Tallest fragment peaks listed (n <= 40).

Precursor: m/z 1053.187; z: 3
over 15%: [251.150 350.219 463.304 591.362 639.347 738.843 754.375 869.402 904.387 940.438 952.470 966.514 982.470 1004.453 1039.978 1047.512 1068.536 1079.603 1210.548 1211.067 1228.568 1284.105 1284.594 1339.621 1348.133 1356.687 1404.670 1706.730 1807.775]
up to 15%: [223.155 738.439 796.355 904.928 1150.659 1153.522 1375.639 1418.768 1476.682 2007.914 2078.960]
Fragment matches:
- 639.347: y5
- 754.375: y6
- 869.402: y7
- 940.438: y8
- 1068.536: y9
- 1228.568: y10
- 1375.639: y11
- 1476.682: y12
- 738.843: y12++
- 796.355: y13++
- 1706.730: y14
- 1807.775: y15
- 904.387: y15++
- 2007.914: y17
- 1004.453: y17++
- 2078.960: y18
- 1039.978: y18++
- 1153.522: y20++
- 1210.548: y21++
- 1284.105: y22++
- 1348.133: y23++
- 1404.670: y24++
- 982.470: y25+++
- 350.219: b3
- 463.304: b4
- 591.362: b5
- 738.439: b6
- 966.514: b8
- 1079.603: b9
- 1150.659: b10
- 1339.621: y23-NH3++
- 1047.512: p-NH3+++
- 223.155: internal IH-CO
- 251.150: internal IH
Peptide: VIHLQFNNIASITDDTFC(cam)KAN(deam)DTSYIR (high)
Modified residues: carbamidomethylation on C18 and deamidation on N21
Calculated mass: 3156.5186 Da
Backbone bonds with an ion: 20 of 26
Protein: Mimecan (OGN, P20774)
Position in protein: 238-264
Taxon: Homo sapiens
Precursor neutral mass: 3156.539 Da

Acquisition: Sample: Homo sapiens. Experimental condition: material: lung tissue; clinical group: adjacent non-malignant lung tissue; method: nanoLC-MS/MS, Q Exactive Plus, data-dependent, label-free. Peptides were generated by digestion with trypsin. The peptide ions were fragmented by HCD.